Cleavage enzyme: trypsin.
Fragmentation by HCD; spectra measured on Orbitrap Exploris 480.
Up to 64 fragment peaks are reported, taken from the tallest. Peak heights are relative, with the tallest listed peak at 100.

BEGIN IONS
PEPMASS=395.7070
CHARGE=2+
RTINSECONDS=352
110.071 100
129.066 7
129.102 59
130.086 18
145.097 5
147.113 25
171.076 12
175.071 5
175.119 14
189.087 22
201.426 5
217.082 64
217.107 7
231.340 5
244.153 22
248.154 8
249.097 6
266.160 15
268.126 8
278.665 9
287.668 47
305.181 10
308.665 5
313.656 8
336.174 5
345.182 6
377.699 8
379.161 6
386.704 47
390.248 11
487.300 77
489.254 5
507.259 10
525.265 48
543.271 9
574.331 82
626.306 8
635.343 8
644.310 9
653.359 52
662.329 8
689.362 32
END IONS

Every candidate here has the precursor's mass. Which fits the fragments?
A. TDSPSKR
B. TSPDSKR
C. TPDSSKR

Select A (TDSPSKR). Series b and y, matched ions: 9 for A, 5 for B and 4 for C.

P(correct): 0.99
Fragment assignments: 175.119 [y1]; 189.087 [a2]; 217.082 [b2]; 244.153 [y4²⁺]; 278.665 [y5-H2O²⁺]; 287.668 [y5²⁺]; 336.174 [y6-H2O²⁺]; 345.182 [y6²⁺]; 386.704 [prec-H2O²⁺]; 390.248 [y3]; 487.300 [y4]; 574.331 [y5]; 689.362 [y6]
Another precursor seems to contribute: HKGYGTK (2+, m/z 395.71): 147.113 [y1]; 266.160 [b2]; 305.181 [y3]; 525.265 [y5]; 543.271 [b5]; 644.310 [b6]; 653.359 [y6]